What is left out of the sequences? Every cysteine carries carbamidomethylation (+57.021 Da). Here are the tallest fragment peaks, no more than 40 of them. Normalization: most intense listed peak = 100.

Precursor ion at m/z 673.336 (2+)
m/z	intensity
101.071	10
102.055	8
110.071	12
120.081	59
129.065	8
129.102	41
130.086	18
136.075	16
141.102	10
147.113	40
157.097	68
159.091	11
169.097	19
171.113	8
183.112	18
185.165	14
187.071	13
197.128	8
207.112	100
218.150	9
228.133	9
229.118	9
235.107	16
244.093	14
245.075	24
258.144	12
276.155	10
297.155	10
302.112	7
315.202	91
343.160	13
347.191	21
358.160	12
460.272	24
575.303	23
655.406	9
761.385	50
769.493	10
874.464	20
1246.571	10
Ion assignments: 157.097 b2, 761.385 y6, 129.102 a2, 147.113 y1, 245.075 int DE, 460.272 y4, 575.303 y5, 347.191 y3, 874.464 y7, 130.086 y1-NH3, 244.093 int GAD, 187.071 int AD, 343.160 b4, 258.144 y2-H2O, 358.160 int DEL, 159.091 imm(W), 276.155 y2, 101.071 int GA-CO, 228.133 b3, 229.118 int DL, 129.065 int GA, 102.055 imm(E), 302.112 int WD
Proposed sequence: VGADELWDLAEK (confidence 99%)
Modified residues: none | Calculated monoisotopic mass: 1344.6561 Da | Observed mass: 1344.657 Da | Residues whose order the peaks leave open: V1-G2

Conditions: Digest: trypsin. Tandem mass spectra were obtained on Q Exactive. Where isotope peaks gave a fragment's charge, it was converted to its singly charged m/z.